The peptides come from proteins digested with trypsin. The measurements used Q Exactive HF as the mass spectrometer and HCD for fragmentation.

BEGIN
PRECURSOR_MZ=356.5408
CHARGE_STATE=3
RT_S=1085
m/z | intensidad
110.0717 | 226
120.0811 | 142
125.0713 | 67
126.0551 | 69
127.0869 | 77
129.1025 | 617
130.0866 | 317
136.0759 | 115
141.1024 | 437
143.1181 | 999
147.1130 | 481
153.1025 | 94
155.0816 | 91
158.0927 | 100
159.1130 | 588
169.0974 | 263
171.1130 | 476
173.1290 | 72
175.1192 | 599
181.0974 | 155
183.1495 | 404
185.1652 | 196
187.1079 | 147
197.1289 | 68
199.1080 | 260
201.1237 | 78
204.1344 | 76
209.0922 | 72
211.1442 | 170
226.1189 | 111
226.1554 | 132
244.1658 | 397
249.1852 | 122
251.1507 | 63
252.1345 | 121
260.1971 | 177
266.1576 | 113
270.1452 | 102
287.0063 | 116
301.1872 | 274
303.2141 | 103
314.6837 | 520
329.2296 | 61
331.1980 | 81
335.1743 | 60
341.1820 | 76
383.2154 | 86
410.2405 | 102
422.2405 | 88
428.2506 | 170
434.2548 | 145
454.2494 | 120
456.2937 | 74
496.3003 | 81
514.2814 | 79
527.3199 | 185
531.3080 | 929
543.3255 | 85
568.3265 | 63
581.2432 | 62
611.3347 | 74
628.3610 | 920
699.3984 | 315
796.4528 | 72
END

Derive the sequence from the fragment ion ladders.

The precursor at m/z 356.5408, charge 3+, has a neutral mass of 1066.601 Da.

The y series goes from the C-terminus, and its starting value is water plus a proton (19.018):
y1 175.1192: +156.1014 = R
y2 303.2141: +128.0949 = K
y3 434.2548: +131.0407 = M
y4 531.3080: +97.0532 = P
y5 628.3610: +97.0530 = P
y6 699.3984: +71.0374 = A
y7 796.4528: +97.0544 = P
From the final y ion to the full peptide (MH+): 271.16 = a gap that this step does not resolve

Reading, N- to C-terminus: {271.16}PAPPMKR (unresolved stretches are given as masses).

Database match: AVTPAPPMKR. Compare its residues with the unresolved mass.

Gap 271.16 -> AVT (271.153)
The peptide's calculated mass is 1066.596 Da.

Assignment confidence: 99%
Peak identities: 141.1024 = internal PA-CO; 143.1181 = a2; 153.1025 = b2-H2O; 158.0927 = y1-NH3; 169.0974 = internal PA; 171.1130 = b2; 173.1290 = internal VT-CO; 175.1192 = y1; 181.0974 = internal TP-H2O; 199.1080 = internal TP; 201.1237 = internal VT; 244.1658 = a3; 252.1345 = internal TPA-H2O; 266.1576 = y4^2; 270.1452 = internal TPA; 303.2141 = y2; 314.6837 = y5^2; 422.2405 = b5-H2O; 434.2548 = y3; 454.2494 = internal PPMK; 514.2814 = y4-NH3; 531.3080 = y4; 611.3347 = y5-NH3; 628.3610 = y5; 699.3984 = y6; 796.4528 = y7